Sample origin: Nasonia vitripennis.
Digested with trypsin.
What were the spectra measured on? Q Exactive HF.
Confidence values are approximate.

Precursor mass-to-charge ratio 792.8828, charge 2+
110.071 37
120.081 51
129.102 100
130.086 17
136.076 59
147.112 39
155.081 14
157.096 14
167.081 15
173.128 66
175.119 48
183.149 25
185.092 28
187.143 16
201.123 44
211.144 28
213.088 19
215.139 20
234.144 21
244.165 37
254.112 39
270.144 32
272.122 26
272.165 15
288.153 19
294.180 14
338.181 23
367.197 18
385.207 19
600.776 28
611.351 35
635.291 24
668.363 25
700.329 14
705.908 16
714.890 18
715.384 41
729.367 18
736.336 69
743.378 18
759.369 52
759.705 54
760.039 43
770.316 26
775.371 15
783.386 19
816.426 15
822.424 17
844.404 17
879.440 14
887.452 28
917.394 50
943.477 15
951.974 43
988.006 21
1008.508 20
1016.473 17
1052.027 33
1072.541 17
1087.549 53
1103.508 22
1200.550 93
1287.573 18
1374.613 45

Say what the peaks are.
y1+ +R 175.119
y2+ +Y 338.181
y7+ 917.394
y8+ +V 1016.473
y10+ +PS 1200.550
y10++ 600.776
y11+ +S 1287.573
y12+ +S 1374.613
y13++ +P 736.336
b2+ +IP 211.144
b4+ +SS 385.207
b7+ +PSV 668.363
y11-H2O++ 635.291
b4-H2O+ 367.197
a2+ 183.149
int(PSS-H2O) 254.112
int(PSS) 272.122
F immonium 120.081
Y immonium 136.076

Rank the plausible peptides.
* IPSSPSVFTSDEYR: 99%